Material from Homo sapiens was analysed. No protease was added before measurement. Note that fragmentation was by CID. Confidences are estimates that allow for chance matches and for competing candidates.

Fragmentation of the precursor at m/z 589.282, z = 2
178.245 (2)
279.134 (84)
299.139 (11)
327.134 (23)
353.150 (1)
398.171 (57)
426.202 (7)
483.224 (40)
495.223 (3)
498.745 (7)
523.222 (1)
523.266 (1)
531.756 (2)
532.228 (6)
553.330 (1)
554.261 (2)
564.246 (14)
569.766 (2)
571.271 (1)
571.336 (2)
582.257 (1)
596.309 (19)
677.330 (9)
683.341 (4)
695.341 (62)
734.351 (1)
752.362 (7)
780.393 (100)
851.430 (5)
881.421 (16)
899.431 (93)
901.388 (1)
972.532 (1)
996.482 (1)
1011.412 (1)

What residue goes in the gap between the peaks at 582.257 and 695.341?
Gap 113.084: leucine or isoleucine (L/I), residue mass 113.084.

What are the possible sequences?
YYAPSIGFPY [99%]

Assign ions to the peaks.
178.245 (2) [?]
279.134 (84) [y(2)]
299.139 (11) [a(2)]
327.134 (23) [b(2)]
353.150 (1) [?]
398.171 (57) [b(3)]
426.202 (7) [y(3)]
483.224 (40) [y(4)]
495.223 (3) [b(4)]
498.745 (7) [?]
523.222 (1) [?]
523.266 (1) [?]
531.756 (2) [?]
532.228 (6) [?]
553.330 (1) [?]
554.261 (2) [a(5)]
564.246 (14) [b(5)-18]
569.766 (2) [?]
571.271 (1) [?]
571.336 (2) [?]
582.257 (1) [b(5)]
596.309 (19) [y(5)]
677.330 (9) [b(6)-18]
683.341 (4) [y(6)]
695.341 (62) [b(6)]
734.351 (1) [b(7)-18]
752.362 (7) [b(7)]
780.393 (100) [y(7)]
851.430 (5) [y(8)]
881.421 (16) [b(8)-18]
899.431 (93) [b(8)]
901.388 (1) [?]
972.532 (1) [?]
996.482 (1) [b(9)]
1011.412 (1) [?]

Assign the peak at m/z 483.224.
Peak m/z 483.224 -> y(4): the last 4 residues (GFPY), charge 1+.

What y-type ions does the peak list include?
y2, y3, y4, y5, y6, y7 and y8.

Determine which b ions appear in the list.
b2, b3, b4, b5, b6, b7, b8 and b9.

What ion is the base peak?
The ion y(7) accounts for m/z 780.393: the last 7 residues (PSIGFPY), charge 1+.